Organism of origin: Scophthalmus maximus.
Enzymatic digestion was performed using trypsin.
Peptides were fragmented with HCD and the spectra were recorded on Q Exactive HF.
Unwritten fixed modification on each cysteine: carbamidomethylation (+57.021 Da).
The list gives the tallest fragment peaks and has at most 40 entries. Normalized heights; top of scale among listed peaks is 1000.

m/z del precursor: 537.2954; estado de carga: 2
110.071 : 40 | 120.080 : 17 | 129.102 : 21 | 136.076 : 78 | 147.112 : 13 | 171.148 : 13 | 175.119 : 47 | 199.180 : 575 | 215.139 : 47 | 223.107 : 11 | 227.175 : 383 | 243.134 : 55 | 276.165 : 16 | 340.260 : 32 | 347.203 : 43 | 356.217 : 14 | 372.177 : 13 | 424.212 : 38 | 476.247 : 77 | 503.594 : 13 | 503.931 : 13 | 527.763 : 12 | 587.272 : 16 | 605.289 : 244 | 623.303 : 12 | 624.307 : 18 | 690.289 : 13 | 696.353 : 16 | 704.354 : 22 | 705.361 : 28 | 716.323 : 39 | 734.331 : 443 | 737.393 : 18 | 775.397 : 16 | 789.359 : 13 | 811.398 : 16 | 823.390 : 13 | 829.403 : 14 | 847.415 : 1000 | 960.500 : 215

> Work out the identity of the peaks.
m/z 175.119: y(1)
m/z 276.165: y(2)
m/z 347.203: y(3)
m/z 476.247: y(4)
m/z 605.289: y(5)
m/z 734.331: y(6)
m/z 847.415: y(7)
m/z 424.212: y(7) 2+
m/z 960.500: y(8)
m/z 227.175: b(2)
m/z 340.260: b(3)
m/z 716.323: y(6)-H2O
m/z 829.403: y(7)-H2O
m/z 199.180: a(2)
m/z 215.139: LE-CO internal
m/z 243.134: LE internal
m/z 356.217: LLE internal
m/z 372.177: LEE internal

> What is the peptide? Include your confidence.
ILLEEEATR [high]

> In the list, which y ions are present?
y1, y2, y3, y4, y5, y6, y7 and y8.

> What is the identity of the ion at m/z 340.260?
The signal at m/z 340.260 corresponds to b(3), namely the first 3 residues (ILL), charge 1+.